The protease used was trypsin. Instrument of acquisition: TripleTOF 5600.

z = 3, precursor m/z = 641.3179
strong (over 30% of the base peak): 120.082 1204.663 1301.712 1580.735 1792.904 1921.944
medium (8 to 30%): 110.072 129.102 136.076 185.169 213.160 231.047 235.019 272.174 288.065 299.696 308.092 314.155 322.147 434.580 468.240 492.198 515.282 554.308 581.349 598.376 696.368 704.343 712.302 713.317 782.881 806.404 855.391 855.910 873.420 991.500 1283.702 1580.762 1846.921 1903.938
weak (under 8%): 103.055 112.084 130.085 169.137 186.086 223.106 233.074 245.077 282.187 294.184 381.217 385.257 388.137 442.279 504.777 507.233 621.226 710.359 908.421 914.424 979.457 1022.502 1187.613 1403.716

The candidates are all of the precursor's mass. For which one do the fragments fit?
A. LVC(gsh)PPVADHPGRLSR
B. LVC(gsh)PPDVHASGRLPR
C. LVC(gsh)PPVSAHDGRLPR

Option C.

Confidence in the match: strong
Annotated peaks: 110.072: imm H | 185.169: a2 | 213.160: b2 | 272.174: y2 | 294.184: internal PPV | 299.696: y5++ | 381.217: internal PPVS | 385.257: y3 | 504.777: y9++ | 554.308: y10++ | 581.349: y5-NH3 | 598.376: y5 | 621.226: b3 | 696.368: y6-NH3 | 855.391: y13++ | 914.424: b6 | 991.500: y9-NH3 | 1187.613: y11-NH3 | 1204.663: y11 | 1283.702: y12-H2O | 1301.712: y12 | 1921.944: prec